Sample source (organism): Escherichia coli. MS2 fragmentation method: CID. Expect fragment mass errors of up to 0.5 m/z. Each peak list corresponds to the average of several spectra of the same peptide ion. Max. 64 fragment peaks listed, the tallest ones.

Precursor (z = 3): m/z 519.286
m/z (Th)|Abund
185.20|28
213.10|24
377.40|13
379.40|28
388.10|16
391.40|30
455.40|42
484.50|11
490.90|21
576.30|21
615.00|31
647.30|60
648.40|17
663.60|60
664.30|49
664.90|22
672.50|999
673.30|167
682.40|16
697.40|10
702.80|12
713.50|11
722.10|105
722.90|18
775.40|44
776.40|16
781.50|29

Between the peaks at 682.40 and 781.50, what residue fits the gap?
Spacing 99.10 -> valine (V), residue mass 99.07.

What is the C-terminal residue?
Lysine (K).

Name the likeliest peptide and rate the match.
LVDRPTVQANEVSK (almost certain, 99%)

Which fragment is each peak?
185.20 -> a2+ | 213.10 -> b2+ | 391.40 -> b7++ | 455.40 -> b8++ | 490.90 -> b9++ | 576.30 -> y5+ | 615.00 -> y11++ | 647.30 -> y6+ | 648.40 -> y6+ 13C | 672.50 -> y12++ | 682.40 -> b6+ | 722.10 -> y13++ | 775.40 -> y7+ | 776.40 -> y7+ 13C | 781.50 -> b7+

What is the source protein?
G/U mismatch-specific DNA glycosylase (mug, P0A9H1), residues 69 to 82.

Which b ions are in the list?
b2, b6, b7, b8 and b9.